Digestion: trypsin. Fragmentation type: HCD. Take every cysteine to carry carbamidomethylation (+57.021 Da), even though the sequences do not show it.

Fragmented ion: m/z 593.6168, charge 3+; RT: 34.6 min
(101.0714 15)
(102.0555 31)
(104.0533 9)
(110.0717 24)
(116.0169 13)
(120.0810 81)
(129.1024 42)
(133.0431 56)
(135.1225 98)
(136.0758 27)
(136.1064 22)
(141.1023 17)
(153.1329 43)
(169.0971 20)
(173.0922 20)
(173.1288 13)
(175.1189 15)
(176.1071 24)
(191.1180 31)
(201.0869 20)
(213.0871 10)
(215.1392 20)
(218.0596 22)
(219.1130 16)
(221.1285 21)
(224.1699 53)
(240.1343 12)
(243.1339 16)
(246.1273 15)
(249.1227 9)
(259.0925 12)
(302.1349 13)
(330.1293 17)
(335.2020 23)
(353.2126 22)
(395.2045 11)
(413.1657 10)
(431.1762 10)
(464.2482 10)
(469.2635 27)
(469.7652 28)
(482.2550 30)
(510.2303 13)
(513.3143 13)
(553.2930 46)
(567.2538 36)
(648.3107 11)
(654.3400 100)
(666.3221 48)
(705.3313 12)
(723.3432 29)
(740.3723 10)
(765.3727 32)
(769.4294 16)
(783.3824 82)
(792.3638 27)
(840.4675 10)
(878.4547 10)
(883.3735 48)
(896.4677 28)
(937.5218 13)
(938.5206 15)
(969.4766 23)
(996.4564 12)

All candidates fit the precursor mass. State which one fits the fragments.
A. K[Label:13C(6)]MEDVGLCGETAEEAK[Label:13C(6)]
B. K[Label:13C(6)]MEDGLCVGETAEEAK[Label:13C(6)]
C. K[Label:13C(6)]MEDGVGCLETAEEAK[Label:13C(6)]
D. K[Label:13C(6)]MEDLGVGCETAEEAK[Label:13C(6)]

C
b and y ions matched to peaks: 11 for A, 11 for B, 15 for C and 10 for D.

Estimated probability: 99%
Fragment annotation:
654.34 y6
135.12 y1-H2O
783.38 y7
133.04 immonium C(cam)
224.17 y2
883.37 b8
666.32 b6
553.29 y5
153.13 y1
567.25 b5
765.37 y7-H2O
102.06 immonium E
482.26 y4
723.34 b7
896.47 y8
335.20 y3-H2O
136.11 y1-NH3
353.21 y3
218.06 internal-GC
173.09 internal-TA
201.09 internal-AE
215.14 internal-LE-CO
330.13 internal-AEE
243.13 internal-LE
510.23 b4
302.13 internal-ETA
705.33 b7-H2O
996.46 b9
259.09 internal-EE
395.20 b3
648.31 b6-H2O
431.18 internal-ETAE
878.45 y8-H2O
464.25 y4-H2O
104.05 immonium M